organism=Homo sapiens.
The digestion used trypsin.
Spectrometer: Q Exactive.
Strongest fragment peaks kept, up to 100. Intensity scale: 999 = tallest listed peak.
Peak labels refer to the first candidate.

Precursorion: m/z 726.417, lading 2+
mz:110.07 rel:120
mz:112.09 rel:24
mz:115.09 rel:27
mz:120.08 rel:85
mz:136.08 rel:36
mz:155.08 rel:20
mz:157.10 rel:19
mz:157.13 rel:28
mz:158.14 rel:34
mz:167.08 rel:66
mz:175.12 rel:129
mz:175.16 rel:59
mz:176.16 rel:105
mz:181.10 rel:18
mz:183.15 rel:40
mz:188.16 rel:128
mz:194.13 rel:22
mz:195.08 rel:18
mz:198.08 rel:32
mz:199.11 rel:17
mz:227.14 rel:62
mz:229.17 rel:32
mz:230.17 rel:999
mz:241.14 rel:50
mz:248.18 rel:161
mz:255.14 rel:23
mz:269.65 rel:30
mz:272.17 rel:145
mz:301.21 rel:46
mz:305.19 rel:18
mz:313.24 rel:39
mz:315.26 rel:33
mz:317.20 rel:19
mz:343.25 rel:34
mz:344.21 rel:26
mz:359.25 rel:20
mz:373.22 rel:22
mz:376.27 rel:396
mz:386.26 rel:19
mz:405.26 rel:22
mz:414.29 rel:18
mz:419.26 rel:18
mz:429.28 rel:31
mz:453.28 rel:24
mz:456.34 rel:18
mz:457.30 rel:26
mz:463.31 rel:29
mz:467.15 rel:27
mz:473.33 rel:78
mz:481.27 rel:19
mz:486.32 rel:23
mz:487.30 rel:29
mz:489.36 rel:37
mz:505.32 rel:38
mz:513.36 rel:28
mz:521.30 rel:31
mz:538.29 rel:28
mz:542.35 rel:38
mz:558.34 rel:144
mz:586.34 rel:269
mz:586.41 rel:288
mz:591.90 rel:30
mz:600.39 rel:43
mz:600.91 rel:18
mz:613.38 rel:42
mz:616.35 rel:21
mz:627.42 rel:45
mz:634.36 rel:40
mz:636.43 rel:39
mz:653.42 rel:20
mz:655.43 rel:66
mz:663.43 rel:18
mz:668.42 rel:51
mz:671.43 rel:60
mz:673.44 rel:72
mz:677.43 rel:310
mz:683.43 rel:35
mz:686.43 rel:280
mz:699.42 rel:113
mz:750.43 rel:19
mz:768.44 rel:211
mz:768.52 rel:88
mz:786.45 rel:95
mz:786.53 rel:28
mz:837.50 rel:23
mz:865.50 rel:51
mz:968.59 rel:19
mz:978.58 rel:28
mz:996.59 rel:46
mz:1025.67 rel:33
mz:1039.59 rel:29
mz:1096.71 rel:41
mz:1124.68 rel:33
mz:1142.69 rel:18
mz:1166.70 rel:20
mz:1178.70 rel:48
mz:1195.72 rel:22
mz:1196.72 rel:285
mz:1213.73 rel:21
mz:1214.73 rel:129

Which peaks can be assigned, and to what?
tag ion = 230.17 | b1 = 344.21 | y1-NH3 = 359.25 | y1 = 376.27 | y2 = 489.36 | a3 = 558.34 | b3 = 586.34 | y3 = 586.41 | y4-H3PO4 = 655.43 | a4 = 671.43 | precursor-H3PO4++ = 677.43 | b4 = 699.42 | b5-H3PO4 = 768.44 | y5-H3PO4 = 768.52 | b6-H3PO4 = 865.50 | b7-H3PO4 = 978.58

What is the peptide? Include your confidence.
(tmt)-NELLS(ph)PLK(tmt)
Match probability: 0.98
Alternative assignments: none

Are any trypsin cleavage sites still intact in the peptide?
The peptide contains none.

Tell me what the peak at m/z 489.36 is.
The peak at m/z 489.36 is y2: the last 2 residues (LK), charge 1+.

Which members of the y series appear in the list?
y1, y2 and y3.

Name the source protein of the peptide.
AF4/FMR2 family member 3 (AFF3, P51826), residues 751 to 758.